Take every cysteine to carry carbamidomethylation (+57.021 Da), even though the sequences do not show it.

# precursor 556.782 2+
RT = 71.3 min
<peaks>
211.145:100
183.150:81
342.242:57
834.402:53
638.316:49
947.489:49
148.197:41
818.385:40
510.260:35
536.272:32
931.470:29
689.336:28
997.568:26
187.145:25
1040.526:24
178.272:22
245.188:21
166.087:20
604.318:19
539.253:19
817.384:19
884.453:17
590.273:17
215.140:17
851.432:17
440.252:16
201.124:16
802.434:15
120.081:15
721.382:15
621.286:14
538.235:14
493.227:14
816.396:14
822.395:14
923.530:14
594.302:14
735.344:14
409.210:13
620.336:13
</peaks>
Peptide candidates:
* EVYTQGGVIF, confident
PTMs: none | Calculated monoisotopic mass: 1111.5550 Da | Bond coverage: 7 of 9 | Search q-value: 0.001 | From protein: DNA repair endonuclease XPF (ERCC4, Q92889) | Measured neutral mass: 1111.549 Da | Order not fixed by the main ion series: E1-V2
Matched peaks: 834.402 is b8+ | 638.316 is c5+ | 947.489 is b9+ | 510.260 is c4+ | 166.087 is y1+ | 604.318 is z6+ | 817.384 is b8-NH3+ | 884.453 is y8+ | 851.432 is c8+ | 201.124 is a2+ | 120.081 is imm. F | 721.382 is y7+ | 621.286 is b5+ | 493.227 is b4+ | 816.396 is b8-H2O+ | 735.344 is b7+ | 409.210 is c3+ | 620.336 is y6+

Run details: The biological source of the sample is Homo sapiens. Was there a digestion step? No, the peptides were measured without protease treatment. Recorded with EThcD fragmentation (instrument: Orbitrap Fusion Lumos).